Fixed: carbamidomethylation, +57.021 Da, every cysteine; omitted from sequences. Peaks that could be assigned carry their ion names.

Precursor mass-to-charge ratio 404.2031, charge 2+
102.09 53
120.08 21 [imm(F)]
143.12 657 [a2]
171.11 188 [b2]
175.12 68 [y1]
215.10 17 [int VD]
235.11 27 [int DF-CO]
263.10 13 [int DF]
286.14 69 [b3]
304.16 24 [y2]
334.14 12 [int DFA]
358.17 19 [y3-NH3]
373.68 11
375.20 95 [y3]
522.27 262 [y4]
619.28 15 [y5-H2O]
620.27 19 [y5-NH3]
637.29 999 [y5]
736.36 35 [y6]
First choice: AVDFAER
Certainty: near certain
Modified residues: none
Formula: C35H54N10O12
Precursor mass error: -0.8 ppm
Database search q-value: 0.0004
Protein match: Large ribosomal subunit protein uL2 (RPL8, P62917)
Residues: 31-37
Taxon: Homo sapiens
Observed mass: 806.392 Da

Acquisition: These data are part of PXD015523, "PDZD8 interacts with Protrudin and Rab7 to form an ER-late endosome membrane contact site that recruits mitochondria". Origin (species): Homo sapiens. Sample details: strain: HCT116; material: cells; treatment: DSP crosslinking; extract: immunoprecipitation, on-bead tryptic digest. Digestion: trypsin. Spectrometer: Q Exactive Plus. Note that fragments of known charge are reported as if singly charged.